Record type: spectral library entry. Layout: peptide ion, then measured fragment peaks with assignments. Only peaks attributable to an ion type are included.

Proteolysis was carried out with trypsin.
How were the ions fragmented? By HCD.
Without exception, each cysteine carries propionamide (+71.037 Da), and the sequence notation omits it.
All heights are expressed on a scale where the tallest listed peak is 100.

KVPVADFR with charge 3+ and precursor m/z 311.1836
```text
70.066: 67.3 P immonium
72.081: 72.7 V immonium
84.081: 56.5 K-NH3 immonium
88.040: 5.4 D immonium
120.081: 100.0 F immonium
158.093: 6.9 y1-NH3
169.133: 8.5 internal-VP-CO
175.119: 34.6 y1
197.128: 9.9 internal-VP
210.160: 8.9 b2-H2O
211.144: 8.0 b2-NH3
228.171: 7.0 b2
322.187: 73.9 y2
325.223: 10.3 b3
424.293: 6.2 b4
437.213: 17.9 y3
```
Confidence: almost certain

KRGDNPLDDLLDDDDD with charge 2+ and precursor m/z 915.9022
```text
201.123: 28.9 internal-LD-CO
229.118: 33.5 internal-LD
231.061: 55.2 y2-H2O
249.072: 25.4 y2
344.145: 36.9 internal-LDD
346.088: 49.9 y3-H2O
457.250: 45.2 b4
459.171: 20.0 internal-LDDD
461.110: 39.9 y4-H2O
506.246: 29.3 b9^2
554.276: 30.0 b5-NH3
562.792: 27.1 b10^2
571.295: 58.3 b5
676.846: 36.0 b12^2
707.233: 32.0 y6
781.429: 47.7 b7
791.876: 26.6 b14^2
896.456: 100.0 b8
1011.485: 89.9 b9
1124.565: 57.8 b10
1209.652: 22.1 a11
1237.656: 49.5 b11
1352.689: 24.8 b12
```
Confidence: almost certain

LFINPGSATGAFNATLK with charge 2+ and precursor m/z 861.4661
```text
120.081: 63.9 F immonium
129.102: 28.9 y1-H2O
130.087: 10.0 y1-NH3
147.112: 14.7 y1
197.128: 7.7 internal-TL-H2O
200.139: 10.6 internal-IN-CO
212.103: 11.4 internal-NP
215.139: 12.9 internal-TL
228.133: 19.0 internal-IN
233.165: 60.3 a2
261.159: 98.5 b2
374.244: 12.2 b3
375.202: 14.3 internal-FIN
488.284: 7.7 b4
617.824: 33.1 y13^2
693.401: 9.5 y6
821.456: 25.1 y8
922.498: 28.8 y9
993.536: 15.3 y10
1080.572: 18.1 y11
1137.580: 16.7 y12
1216.632: 9.1 y13-H2O
1234.642: 100.0 y13
1348.677: 20.3 y14
```
Confidence: almost certain

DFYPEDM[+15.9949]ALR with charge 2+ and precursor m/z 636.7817
```text
120.081: 19.7 F immonium
136.076: 100.0 Y immonium
175.119: 25.7 y1
235.107: 63.1 a2
263.102: 32.0 b2
424.201: 25.2 y7^2
621.298: 8.0 y5
750.338: 8.8 y6
783.398: 58.1 y7-CH4SO
847.396: 49.3 y7
```
Confidence: almost certain